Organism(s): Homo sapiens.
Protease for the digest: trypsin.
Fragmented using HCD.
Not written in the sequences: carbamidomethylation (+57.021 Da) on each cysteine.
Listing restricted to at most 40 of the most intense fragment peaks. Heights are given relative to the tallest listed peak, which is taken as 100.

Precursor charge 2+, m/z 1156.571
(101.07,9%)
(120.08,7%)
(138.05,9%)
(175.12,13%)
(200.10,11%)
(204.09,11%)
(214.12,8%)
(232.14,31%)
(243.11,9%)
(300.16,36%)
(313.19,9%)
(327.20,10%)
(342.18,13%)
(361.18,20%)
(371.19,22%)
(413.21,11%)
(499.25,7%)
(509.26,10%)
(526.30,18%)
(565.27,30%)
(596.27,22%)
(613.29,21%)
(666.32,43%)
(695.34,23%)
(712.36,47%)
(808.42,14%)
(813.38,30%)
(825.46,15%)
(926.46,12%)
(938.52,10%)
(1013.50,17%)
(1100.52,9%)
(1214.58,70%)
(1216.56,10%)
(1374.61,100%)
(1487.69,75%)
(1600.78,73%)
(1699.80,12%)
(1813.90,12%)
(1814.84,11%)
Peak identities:
y13+	1374.61
y14+	1487.69
y15+	1600.78
y12+	1214.58
b7+	712.36
y6+	666.32
b3+	300.16
y2+	232.14
y5+	565.27
y7+	813.38
b7-NH3+	695.34
b4+	371.19
b6-NH3+	596.27
b6+	613.29
y3+	361.18
y9+	1013.50
b8+	825.46
b8-NH3+	808.42
y1+	175.12
int. QNV	342.18
y17+	1813.90
y8+	926.46
int. AQ	200.10
int. AQNV	413.21
b9+	938.52
int. NVL	327.20
immonium Q	101.07
y10+	1100.52
int. LAQ	313.19
int. QN	243.11
int. NV	214.12
immonium F	120.08
b5+	499.25
Likeliest peptide: ADLAQNVLLCGGSSLFTGFEGR
Chance of being right: 99%
Molecular formula: C100H158N28O33S | Monoisotopic mass: 2311.1267 Da | Share of listed intensity explained: 91% | Bond coverage: 17 of 21 | Protein match: Actin-like protein 9 (ACTL9, Q8TC94) | Measured neutral mass: 2311.127 Da